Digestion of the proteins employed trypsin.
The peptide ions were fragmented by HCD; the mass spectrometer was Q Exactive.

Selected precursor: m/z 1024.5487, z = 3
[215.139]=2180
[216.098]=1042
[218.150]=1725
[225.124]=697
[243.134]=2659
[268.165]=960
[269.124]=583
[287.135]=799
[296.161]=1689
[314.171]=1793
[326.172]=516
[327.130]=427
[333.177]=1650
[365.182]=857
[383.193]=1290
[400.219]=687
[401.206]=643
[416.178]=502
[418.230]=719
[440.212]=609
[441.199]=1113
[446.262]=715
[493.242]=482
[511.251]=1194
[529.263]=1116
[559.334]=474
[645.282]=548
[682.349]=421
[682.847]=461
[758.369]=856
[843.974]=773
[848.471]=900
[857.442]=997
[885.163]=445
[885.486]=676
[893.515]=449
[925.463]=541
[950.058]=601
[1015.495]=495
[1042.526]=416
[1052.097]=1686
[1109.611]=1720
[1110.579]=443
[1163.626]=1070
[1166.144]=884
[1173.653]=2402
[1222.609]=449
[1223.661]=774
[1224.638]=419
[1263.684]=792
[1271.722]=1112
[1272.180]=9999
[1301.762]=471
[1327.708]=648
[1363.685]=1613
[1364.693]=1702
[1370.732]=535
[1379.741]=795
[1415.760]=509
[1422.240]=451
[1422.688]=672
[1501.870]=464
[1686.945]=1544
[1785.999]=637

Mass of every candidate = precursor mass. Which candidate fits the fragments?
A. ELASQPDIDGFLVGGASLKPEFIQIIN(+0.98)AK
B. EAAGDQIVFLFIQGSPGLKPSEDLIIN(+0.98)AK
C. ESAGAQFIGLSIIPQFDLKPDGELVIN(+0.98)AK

The answer is ELASQPDIDGFLVGGASLKPEFIQIIN(+0.98)AK, option A.

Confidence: confident
Annotated peaks:
  215.139 a2
  216.098 int SQ
  218.150 y2
  225.124 b2-H2O
  243.134 b2
  269.124 int ASQ-H2O
  287.135 int ASQ
  296.161 b3-H2O
  314.171 b3
  326.172 int PDI
  333.177 y3
  383.193 b4-H2O
  400.219 int LASQ
  401.206 b4
  441.199 int PDID
  446.262 y4
  511.251 b5-H2O
  529.263 b5
  843.974 y16 2+
  893.515 y17 2+
  950.058 y18 2+
  1052.097 y20 2+
  1109.611 y21 2+
  1166.144 y22 2+
  1173.653 y10
  1223.661 y23 2+
  1263.684 y24-NH3 2+
  1272.180 y24 2+
  1301.762 y11
  1327.708 y25-NH3 2+
  1370.732 y26-H2O 2+
  1379.741 y26 2+
  1501.870 y13
  1686.945 y16
  1785.999 y17